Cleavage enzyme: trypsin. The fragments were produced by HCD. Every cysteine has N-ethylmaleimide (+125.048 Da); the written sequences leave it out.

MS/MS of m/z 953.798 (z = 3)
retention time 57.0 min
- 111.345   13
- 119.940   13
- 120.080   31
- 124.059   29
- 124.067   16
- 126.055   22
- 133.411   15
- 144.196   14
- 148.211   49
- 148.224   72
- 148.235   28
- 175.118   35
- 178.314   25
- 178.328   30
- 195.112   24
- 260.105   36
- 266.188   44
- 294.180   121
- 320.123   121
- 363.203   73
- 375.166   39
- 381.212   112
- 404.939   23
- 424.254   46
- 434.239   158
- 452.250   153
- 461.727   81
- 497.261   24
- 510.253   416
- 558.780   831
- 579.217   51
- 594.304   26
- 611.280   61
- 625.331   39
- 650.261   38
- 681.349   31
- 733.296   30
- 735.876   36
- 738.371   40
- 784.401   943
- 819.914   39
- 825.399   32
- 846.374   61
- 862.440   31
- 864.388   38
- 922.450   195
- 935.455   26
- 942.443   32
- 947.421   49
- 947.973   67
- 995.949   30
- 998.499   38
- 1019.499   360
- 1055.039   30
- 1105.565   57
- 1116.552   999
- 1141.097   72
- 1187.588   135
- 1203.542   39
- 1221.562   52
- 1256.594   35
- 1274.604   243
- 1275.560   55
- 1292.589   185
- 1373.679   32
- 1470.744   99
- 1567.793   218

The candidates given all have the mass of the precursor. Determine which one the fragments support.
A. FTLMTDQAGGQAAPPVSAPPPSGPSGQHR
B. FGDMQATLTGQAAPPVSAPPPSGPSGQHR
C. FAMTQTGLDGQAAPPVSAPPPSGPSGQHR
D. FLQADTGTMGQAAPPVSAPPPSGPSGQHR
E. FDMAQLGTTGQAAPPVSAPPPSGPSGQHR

Which one? B, FGDMQATLTGQAAPPVSAPPPSGPSGQHR.

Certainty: 99%
Ion assignments: 120.080 -> imm F | 175.118 -> y1 | 195.112 -> internal PP | 260.105 -> internal MQ | 294.180 -> internal PPV | 320.123 -> b3 | 363.203 -> internal APPP | 381.212 -> internal PPVS | 452.250 -> internal PPVSA | 461.727 -> y9^2+ | 497.261 -> y4 | 510.253 -> y10^2+ | 558.780 -> y11^2+ | 579.217 -> b5 | 594.304 -> y12^2+ | 650.261 -> b6 | 681.349 -> y6 | 733.296 -> b7-18 | 735.876 -> y15^2+ | 738.371 -> y7 | 784.401 -> y16^2+ | 819.914 -> y17^2+ | 825.399 -> y8 | 846.374 -> b8-18 | 864.388 -> b8 | 922.450 -> y9 | 947.421 -> b9-18 | 947.973 -> y20^2+ | 998.499 -> y21^2+ | 1019.499 -> y10 | 1055.039 -> y22^2+ | 1105.565 -> y23^2+ | 1116.552 -> y11 | 1141.097 -> y24^2+ | 1187.588 -> y12 | 1203.542 -> b12-18 | 1221.562 -> b12 | 1256.594 -> y13-18 | 1274.604 -> y13 | 1275.560 -> b13-17 | 1292.589 -> b13 | 1373.679 -> y14 | 1470.744 -> y15 | 1567.793 -> y16